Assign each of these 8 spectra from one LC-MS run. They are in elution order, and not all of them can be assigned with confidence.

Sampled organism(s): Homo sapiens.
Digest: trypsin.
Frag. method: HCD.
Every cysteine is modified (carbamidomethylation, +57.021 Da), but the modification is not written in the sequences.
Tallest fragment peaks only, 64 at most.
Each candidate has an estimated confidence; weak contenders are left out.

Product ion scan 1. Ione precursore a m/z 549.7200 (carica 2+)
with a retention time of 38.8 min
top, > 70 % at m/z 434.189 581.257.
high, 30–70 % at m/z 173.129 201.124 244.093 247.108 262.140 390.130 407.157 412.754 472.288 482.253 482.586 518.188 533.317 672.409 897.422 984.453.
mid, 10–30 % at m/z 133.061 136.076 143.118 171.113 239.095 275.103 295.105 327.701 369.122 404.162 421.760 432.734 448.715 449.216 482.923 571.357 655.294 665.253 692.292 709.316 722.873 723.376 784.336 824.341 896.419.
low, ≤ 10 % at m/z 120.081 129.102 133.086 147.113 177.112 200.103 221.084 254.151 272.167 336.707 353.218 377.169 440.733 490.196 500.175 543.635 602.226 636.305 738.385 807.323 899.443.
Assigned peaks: 581.257 -> y5, 434.189 -> y4, 247.108 -> a2, 390.130 -> b3, 262.140 -> y2, 407.157 -> int. YDQ, 518.188 -> b4, 275.103 -> b2, 404.162 -> y7-17^2, 692.292 -> y6-17, 709.316 -> y6, 824.341 -> y7, 665.253 -> b5, 136.076 -> imm. Y, 807.323 -> y7-17, 147.113 -> y1, 129.102 -> y1-18, 120.081 -> imm. F, 377.169 -> y3, 490.196 -> a4, 500.175 -> b4-18
Matches:
* [Gln->pyro-Glu]-QYDQFGDDK, good, 90%

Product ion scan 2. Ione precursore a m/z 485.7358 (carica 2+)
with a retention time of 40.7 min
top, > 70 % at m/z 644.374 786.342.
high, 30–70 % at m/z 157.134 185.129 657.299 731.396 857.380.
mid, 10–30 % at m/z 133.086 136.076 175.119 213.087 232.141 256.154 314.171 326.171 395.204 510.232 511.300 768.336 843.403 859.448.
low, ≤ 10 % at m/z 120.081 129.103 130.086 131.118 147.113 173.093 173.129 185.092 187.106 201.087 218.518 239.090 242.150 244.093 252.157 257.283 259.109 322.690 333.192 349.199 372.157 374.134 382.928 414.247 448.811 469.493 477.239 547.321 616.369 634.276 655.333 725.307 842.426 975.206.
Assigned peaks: 786.342 -> y6, 185.129 -> b2, 657.299 -> y5, 857.380 -> y7, 157.134 -> a2, 510.232 -> y4, 395.204 -> y3, 314.171 -> b3, 232.141 -> y2, 768.336 -> y6-18, 136.076 -> imm. Y, 175.119 -> y1, 201.087 -> int. AQ[Deamidated], 120.081 -> imm. F, 173.093 -> int. AQ[Deamidated]-28
Matches:
* LAQ[Deamidated]FDYGR, firm, 99%

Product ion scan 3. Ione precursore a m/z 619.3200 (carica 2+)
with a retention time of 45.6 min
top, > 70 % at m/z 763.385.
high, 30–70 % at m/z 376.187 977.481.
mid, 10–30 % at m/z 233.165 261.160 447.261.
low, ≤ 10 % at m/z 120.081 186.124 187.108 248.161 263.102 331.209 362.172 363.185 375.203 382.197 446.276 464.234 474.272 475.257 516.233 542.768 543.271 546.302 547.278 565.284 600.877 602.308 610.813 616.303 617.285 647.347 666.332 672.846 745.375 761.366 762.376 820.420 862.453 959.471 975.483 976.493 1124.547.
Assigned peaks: 763.385 -> y7, 376.187 -> b3, 977.481 -> y9, 233.165 -> a2, 261.160 -> b2, 447.261 -> a4, 862.453 -> y8, 475.257 -> b4, 120.081 -> imm. F, 1124.547 -> y10, 516.233 -> int. PTTTD, 745.375 -> y7-18, 248.161 -> y2, 666.332 -> y6, 362.172 -> int. FN[Deamidated]V, 382.197 -> y7^2, 959.471 -> y9-18, 565.284 -> y5, 464.234 -> y4, 263.102 -> int. FN[Deamidated], 547.278 -> y5-18, 363.185 -> y3, 610.813 -> precursor-17^2
Matches:
* LFN[Deamidated]VPTTTDTK, firm, 99%

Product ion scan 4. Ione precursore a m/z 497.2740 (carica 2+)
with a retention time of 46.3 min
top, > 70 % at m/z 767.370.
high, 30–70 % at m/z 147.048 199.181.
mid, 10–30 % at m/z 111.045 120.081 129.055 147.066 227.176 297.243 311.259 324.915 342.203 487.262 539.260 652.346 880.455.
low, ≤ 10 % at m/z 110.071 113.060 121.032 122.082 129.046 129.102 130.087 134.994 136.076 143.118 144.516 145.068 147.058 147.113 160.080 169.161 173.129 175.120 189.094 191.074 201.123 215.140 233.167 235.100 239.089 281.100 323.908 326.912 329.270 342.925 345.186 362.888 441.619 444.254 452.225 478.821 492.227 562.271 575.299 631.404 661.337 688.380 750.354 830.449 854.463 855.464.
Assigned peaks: 767.370 -> y6, 199.181 -> a2, 539.260 -> y4, 652.346 -> y5, 342.203 -> b3, 227.176 -> b2, 880.455 -> y7, 452.225 -> y3, 136.076 -> imm. Y, 175.120 -> y1, 201.123 -> int. LS, 173.129 -> int. LS-28
Matches:
* LLDLSYNR, firm, 99%

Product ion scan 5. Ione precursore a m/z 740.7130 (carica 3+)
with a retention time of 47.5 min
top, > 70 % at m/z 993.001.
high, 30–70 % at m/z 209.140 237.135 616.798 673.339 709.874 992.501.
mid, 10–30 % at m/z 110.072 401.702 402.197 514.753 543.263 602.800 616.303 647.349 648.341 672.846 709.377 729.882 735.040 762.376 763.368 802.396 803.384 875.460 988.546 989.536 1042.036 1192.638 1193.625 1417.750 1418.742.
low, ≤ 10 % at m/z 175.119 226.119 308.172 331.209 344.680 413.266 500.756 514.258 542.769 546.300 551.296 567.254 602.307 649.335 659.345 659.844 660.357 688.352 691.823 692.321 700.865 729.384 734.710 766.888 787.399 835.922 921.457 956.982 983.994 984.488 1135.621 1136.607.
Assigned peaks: 993.001 -> y19^2 M+1, 992.501 -> y19^2, 237.135 -> b2, 673.339 -> b13^2, 709.874 -> y13^2 M+1, 616.798 -> b12^2, 209.140 -> a2, 875.460 -> y8, 735.040 -> precursor-17^3, 762.376 -> y7, 709.377 -> y13^2, 402.197 -> b8^2, 803.384 -> b8, 110.072 -> imm. H, 1042.036 -> y20^2, 988.546 -> y9, 543.263 -> b11^2, 729.882 -> b14^2, 647.349 -> y6, 514.753 -> b10^2, 1417.750 -> y13, 1192.638 -> y11, 787.399 -> b15^2, 688.352 -> b7, 344.680 -> b7^2, 551.296 -> b6, 734.710 -> precursor-18^3, 766.888 -> y14^2, 984.488 -> y19-17^2 M+1, 921.457 -> y17^2, 331.209 -> y3, 956.982 -> y18^2, 175.119 -> y1, 660.357 -> a7, 226.119 -> int. PQ, 1135.621 -> y10, 546.300 -> y5, 308.172 -> b3, 700.865 -> y13-17^2, 983.994 -> y19-17^2
Matches:
* HVAATAHN[Deamidated]PQGFLIDTSQGVR, fair, 75%
* HVAATAHNPQ[Deamidated]GFLIDTSQGVR, speculative, 20%

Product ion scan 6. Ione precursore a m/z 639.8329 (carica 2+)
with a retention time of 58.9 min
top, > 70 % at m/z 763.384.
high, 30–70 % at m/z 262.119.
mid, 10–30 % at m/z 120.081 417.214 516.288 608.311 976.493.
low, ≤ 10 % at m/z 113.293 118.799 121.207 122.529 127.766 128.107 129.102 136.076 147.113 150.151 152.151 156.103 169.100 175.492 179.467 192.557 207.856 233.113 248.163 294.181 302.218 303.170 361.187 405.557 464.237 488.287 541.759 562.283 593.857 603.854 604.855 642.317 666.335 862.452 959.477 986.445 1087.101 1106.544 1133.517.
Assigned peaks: 763.384 -> y7, 262.119 -> int. FN, 417.214 -> b3, 120.081 -> imm. F, 516.288 -> b4, 976.493 -> y9, 303.170 -> b2, 862.452 -> y8, 666.335 -> y6, 488.287 -> a4, 562.283 -> y10^2, 361.187 -> int. FNV, 959.477 -> y9-17, 1106.544 -> y10-17, 248.163 -> y2, 464.237 -> y4, 128.107 -> a1, 147.113 -> y1, 129.102 -> y1-18, 156.103 -> b1
Matches:
* [Acetyl]-LFNVPTTTDTK, firm, 99%

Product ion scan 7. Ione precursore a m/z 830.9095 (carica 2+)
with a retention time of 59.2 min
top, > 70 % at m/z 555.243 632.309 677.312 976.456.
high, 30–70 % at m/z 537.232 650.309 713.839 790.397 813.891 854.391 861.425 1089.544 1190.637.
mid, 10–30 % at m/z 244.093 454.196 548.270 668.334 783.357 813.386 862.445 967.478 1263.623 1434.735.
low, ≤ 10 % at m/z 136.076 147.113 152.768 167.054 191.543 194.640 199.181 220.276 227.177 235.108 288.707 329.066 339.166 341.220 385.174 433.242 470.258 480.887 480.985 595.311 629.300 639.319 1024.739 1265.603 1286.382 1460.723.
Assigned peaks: 976.456 -> y9, 677.312 -> y6, 555.243 -> b5-17, 854.391 -> b8-17, 790.397 -> y7, 861.425 -> y8, 1089.544 -> y10, 548.270 -> y5, 783.357 -> b7-17, 668.334 -> b6-17, 967.478 -> b9-17, 454.196 -> b4-17, 339.166 -> b3-17, 433.242 -> y4, 147.113 -> y1
Matches:
* QLNDTLDAIEDGTQK, firm, 99%

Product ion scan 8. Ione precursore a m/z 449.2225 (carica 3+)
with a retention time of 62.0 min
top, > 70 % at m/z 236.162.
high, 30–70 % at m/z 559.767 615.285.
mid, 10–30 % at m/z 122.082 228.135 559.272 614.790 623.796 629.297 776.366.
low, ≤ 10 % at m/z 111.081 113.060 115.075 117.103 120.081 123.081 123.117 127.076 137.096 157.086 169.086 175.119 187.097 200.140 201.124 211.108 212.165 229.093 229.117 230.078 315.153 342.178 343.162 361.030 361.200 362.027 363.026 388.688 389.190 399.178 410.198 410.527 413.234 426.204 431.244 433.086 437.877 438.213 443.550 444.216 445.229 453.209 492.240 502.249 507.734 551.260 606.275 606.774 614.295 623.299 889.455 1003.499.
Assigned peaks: 615.285 -> y9-17^2, 559.767 -> y8^2, 776.366 -> y5, 623.796 -> y9^2, 629.297 -> y4, 228.135 -> b2, 492.240 -> y3, 211.108 -> b2-17, 230.078 -> int. N[Deamidated]N, 551.260 -> y8-17^2, 502.249 -> y7^2, 361.200 -> y2, 443.550 -> precursor-17^3, 445.229 -> y6^2, 889.455 -> y6, 120.081 -> imm. F, 388.688 -> y5^2, 315.153 -> y4^2, 343.162 -> b3, 175.119 -> y1, 1003.499 -> y7, 200.140 -> a2
Matches:
* VQN[Deamidated]NIFHMWR, good, 90%